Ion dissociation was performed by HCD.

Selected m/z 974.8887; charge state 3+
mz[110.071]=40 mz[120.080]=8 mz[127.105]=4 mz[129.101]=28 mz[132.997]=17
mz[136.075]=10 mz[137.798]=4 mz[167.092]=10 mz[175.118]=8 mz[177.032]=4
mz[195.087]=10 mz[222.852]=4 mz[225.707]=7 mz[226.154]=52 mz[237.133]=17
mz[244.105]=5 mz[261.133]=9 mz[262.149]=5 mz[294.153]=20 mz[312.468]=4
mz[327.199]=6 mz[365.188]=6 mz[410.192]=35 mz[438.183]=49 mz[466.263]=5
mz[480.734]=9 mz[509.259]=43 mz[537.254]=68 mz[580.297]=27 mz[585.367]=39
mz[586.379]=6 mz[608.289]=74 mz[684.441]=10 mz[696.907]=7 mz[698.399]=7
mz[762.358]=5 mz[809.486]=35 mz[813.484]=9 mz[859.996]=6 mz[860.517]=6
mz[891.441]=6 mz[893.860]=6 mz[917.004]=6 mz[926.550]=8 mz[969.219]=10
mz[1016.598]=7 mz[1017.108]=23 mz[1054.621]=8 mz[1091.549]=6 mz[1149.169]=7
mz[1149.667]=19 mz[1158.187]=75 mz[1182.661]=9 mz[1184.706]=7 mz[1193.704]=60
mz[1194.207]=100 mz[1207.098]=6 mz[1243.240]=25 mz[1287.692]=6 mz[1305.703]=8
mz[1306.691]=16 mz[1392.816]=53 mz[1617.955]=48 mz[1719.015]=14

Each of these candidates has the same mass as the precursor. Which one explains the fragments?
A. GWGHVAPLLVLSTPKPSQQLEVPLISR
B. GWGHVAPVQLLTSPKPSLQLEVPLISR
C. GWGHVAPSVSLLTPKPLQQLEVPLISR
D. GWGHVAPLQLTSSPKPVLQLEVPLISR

C, i.e. GWGHVAPSVSLLTPKPLQQLEVPLISR. Matched ions (b and y): 16 for A, 14 for B, 25 for C and 14 for D.

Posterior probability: 99%
Fragment annotation: 175.118 y1; 262.149 y2; 585.367 y5; 684.441 y6; 813.484 y7; 926.550 y8; 1054.621 y9; 1182.661 y10; 1392.816 y12; 696.907 y12(2+); 1617.955 y14; 809.486 y14(2+); 1719.015 y15; 859.996 y15(2+); 1016.598 y18(2+); 1158.187 y21(2+); 1193.704 y22(2+); 1243.240 y23(2+); 244.105 b2; 438.183 b4; 537.254 b5; 608.289 b6; 891.441 b9; 1091.549 b11; 1305.703 b13; 1149.169 y21-H2O(2+); 1149.667 y21-NH3(2+); 1184.706 y22-H2O(2+); 480.734 b10-H2O(2+); 1287.692 b13-H2O; 410.192 a4; 509.259 a5; 580.297 a6; 969.219 precursor-NH3(3+); 167.092 internal GH-CO; 195.087 internal GH; 226.154 internal PK; 237.133 internal HV; 294.153 internal GHV; 327.199 internal TPK; 365.188 internal GHVA; 110.071 H immonium; 1194.207 y22(2+) M+1